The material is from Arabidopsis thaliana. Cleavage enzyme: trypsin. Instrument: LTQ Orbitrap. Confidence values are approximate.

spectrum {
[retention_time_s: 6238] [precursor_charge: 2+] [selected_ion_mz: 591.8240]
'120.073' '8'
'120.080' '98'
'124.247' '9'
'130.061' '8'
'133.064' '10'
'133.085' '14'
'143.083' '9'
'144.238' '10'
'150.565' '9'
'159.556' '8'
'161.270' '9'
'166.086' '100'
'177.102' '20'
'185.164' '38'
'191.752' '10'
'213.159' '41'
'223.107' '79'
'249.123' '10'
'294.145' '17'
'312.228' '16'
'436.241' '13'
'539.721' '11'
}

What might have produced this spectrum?
VLVLYETAAGF
Reliability: secure, 99%
Runners-up: none in contention

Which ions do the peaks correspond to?
y1 166.086
y2 223.107
y3 294.145
b2 213.159
b3 312.228
a2 185.164
AA internal 143.083
immonium F 120.080

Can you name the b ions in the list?
b2 and b3.

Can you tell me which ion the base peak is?
m/z 166.086 is identified as y1, representing the last residue (F), charge 1+.

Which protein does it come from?
Probable nucleolar protein 5-2 (NOP5-2, Q9MAB3), residues 2 to 12.

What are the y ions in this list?
y1, y2 and y3.